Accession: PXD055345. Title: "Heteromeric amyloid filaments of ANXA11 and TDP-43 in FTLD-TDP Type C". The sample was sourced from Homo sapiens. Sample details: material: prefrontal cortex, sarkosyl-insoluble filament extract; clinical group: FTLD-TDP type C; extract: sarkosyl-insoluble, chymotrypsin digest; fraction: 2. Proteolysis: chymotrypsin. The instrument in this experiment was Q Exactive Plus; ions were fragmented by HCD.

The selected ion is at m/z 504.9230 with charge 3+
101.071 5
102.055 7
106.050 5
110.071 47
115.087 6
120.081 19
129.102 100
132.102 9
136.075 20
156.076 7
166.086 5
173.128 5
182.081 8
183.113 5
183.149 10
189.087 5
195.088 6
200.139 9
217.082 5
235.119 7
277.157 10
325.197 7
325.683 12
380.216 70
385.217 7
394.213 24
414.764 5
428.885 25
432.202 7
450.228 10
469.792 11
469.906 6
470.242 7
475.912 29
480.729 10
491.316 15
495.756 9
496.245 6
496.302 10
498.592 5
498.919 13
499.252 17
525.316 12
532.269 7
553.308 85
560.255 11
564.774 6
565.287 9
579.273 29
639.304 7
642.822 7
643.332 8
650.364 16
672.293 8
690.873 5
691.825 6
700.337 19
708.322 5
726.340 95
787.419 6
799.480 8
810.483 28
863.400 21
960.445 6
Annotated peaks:
- 106.050: y1 +S
- 450.228: y4 +RTS
- 579.273: y5 +E
- 726.340: y6 +F
- 863.400: y7 +H
- 432.202: y7++
- 960.445: y8 +P
- 480.729: y8++
- 564.774: y10++ +PA
- 642.822: y11++ +R
- 428.885: y11+++
- 700.337: y12++ +D
- 385.217: b3 +IDR
- 553.308: b5 +PA
- 277.157: b5++
- 650.364: b6 +P
- 325.683: b6++
- 787.419: b7 +H
- 394.213: b7++
- 532.269: b9++ +FE
- 708.322: y6-H2O
- 691.825: y12-NH3++
- 525.316: a5
- 498.919: p-H2O+++
- 499.252: p-NH3+++
- 189.087: int. TS
- 235.119: int. PH
- 325.197: int. RPA
- 102.055: Imm-E
- 110.071: Imm-H
- 120.081: Imm-F
Peptide call: IDRPAPHFERTSS (prob. 99%)
Monoisotopic mass: 1511.7481 Da
Matched intensity: 55%
Cleavages seen: 9 of 12
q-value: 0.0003
Source protein: Band 4.1-like protein 2 (EPB41L2, O43491)
Protein positions: 532-544
Taxon: Homo sapiens
Peptide ends: one end was not made by the enzyme